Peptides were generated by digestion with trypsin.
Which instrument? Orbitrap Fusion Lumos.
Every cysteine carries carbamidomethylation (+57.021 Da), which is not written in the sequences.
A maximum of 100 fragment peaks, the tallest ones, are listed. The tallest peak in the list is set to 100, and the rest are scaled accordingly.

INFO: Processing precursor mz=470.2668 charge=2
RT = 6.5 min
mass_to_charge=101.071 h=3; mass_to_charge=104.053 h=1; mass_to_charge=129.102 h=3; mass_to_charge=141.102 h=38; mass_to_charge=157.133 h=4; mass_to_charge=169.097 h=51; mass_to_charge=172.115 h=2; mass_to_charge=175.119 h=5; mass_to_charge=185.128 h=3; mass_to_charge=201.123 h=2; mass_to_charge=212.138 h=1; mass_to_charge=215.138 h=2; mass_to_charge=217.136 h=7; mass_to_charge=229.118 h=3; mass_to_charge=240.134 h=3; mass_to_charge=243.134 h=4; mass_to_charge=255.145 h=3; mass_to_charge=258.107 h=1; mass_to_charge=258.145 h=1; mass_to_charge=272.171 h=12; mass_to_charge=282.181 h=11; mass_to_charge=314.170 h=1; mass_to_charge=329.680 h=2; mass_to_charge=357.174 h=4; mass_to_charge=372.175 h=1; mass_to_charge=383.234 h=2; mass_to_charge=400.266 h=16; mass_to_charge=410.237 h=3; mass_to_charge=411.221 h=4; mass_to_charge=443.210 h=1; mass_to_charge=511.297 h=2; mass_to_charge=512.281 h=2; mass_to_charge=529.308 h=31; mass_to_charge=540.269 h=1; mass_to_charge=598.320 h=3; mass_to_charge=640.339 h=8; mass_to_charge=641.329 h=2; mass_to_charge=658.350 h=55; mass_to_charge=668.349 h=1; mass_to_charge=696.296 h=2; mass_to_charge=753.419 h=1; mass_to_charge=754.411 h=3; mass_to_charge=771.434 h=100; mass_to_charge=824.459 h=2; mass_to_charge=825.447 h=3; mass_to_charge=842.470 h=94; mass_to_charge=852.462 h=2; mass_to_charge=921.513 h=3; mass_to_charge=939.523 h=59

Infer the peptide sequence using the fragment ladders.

Given a precursor m/z of 470.2668 and a charge of 2+, the neutral mass equals 938.519 Da.

y ions read from the C-terminal end; the starting point is water plus a proton (19.018):
y1 175.119: +156.101 = R
y2 272.171: +97.052 = P
y3 400.266: +128.095 = K
y4 529.308: +129.042 = E
Subtract the last y ion from the whole peptide (MH+): 410.22 = a gap (residues unknown)

The b series goes from the N-terminus, and its starting value is a proton (1.007):
b2 185.128: +184.121 = tentatively A + L/I, order unknown
b3 314.170: +129.042 = E
b4 411.221: +97.051 = P
b5 540.269: +129.048 = E
Mass difference, last b ion to MH+ minus H2O: 381.25 = a gap (residues unknown)

These steps get as far as {184.121}EPEKPR, leaving the gaps open.

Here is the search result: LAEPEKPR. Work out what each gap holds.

The gap of 184.121 is LA, calculated 184.121.
Total: 938.519 Da calculated, 938.519 Da from the precursor.

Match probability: 99%
Interpreted peaks: 939.523 = precursor+; 529.308 = y4+; 400.266 = y3+; 272.171 = y2+; 175.119 = y1+; 411.221 = b4+; 157.133 = a2+; 185.128 = b2+; 255.145 = y2-NH3+; 511.297 = y4-H2O+; 512.281 = y4-NH3+; 540.269 = b5+; 314.170 = b3+